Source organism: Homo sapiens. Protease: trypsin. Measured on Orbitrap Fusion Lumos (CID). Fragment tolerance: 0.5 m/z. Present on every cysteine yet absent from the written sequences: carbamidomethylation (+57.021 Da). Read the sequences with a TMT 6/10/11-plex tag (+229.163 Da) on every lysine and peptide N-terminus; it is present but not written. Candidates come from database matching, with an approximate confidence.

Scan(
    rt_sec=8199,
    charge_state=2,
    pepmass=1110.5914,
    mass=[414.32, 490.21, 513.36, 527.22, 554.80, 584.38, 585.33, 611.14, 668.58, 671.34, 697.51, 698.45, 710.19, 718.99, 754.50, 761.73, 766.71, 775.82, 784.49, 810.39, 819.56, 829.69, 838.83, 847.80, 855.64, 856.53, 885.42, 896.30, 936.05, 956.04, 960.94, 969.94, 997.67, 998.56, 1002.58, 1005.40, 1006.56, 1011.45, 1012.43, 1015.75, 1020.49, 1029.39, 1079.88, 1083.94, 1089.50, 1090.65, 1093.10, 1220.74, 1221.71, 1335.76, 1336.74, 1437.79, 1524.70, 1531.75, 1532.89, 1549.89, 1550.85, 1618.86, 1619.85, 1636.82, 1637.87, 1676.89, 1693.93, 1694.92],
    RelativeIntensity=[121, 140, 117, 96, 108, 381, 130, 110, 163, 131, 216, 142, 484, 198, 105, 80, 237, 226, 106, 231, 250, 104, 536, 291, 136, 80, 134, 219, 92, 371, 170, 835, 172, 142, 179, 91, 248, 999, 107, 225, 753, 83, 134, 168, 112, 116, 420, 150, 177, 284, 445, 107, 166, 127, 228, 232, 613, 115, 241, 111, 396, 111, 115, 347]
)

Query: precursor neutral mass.
By the relation M = (m/z − 1.00728) × 2, M is 2219.168 Da.

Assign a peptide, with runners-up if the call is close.
ALVAIGTHDLDTLSGPFTY
Match probability: 0.98

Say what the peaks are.
527.22 y4, 671.34 y6 +SG, 784.49 y7 +L, 885.42 y8 +T, 1636.82 y15, 414.32 b2 +AL, 513.36 b3 +V, 697.51 b5 +AI, 754.50 b6 +G, 855.64 b7 +T, 1220.74 b10 +HDL, 1335.76 b11 +D, 668.58 b11^2, 718.99 b12^2 +T, 1549.89 b13 +L, 1693.93 b15 +SG, 584.38 b4 or y5, 1618.86 b14-18 or y15-18, 856.53 b7+i

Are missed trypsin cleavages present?
Missed cleavages: none.